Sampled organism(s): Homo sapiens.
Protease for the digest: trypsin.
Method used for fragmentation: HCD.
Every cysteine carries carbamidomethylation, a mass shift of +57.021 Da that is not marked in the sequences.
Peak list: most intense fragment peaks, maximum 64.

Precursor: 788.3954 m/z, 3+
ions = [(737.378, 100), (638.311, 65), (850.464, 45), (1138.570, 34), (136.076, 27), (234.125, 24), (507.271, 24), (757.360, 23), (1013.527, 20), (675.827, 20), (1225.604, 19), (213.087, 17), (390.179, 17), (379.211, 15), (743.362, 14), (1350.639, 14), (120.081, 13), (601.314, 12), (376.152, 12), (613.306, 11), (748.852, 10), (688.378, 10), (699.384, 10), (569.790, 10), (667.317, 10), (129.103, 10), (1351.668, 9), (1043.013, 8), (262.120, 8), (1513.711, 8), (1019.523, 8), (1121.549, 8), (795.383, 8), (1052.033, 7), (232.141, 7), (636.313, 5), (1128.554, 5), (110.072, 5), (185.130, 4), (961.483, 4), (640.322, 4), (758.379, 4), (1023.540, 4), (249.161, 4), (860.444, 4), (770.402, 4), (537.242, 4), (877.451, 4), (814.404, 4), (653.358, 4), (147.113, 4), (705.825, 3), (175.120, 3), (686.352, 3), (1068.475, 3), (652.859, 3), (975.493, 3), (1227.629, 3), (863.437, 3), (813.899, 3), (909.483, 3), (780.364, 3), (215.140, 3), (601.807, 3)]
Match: [Acetyl]-NFQIVHKNDPDYIVMQFGR
Estimated probability: 60%
Also possible: NFQIVHK[Acetyl]NDPDYIVMQFGR, 35%
The fragments leave the site open.
Organism: Homo sapiens | Precursor neutral mass: 2362.164 Da
Fragment matches, taking the likeliest candidate:
immonium H 110.072
immonium F 120.081
immonium Y 136.076
y1+ 175.120
int DP 213.087
y2+ 232.141
int PDY 376.152
y3+ 379.211
y4+ 507.271
b9++ 569.790
y10++ 613.306
y5+ 638.311
b11-NH3++ 667.317
b11++ 675.827
y6+ 737.378
b12-NH3++ 748.852
b12++ 757.360
b13++ 813.899
b13++ iso1 814.404
y7+ 850.464
b14++ 863.437
y8+ 1013.527
b8+ 1023.540
b9-NH3+ 1121.549
y9+ 1128.554
b9+ 1138.570
y10+ 1225.604
b11+ 1350.639
b12+ 1513.711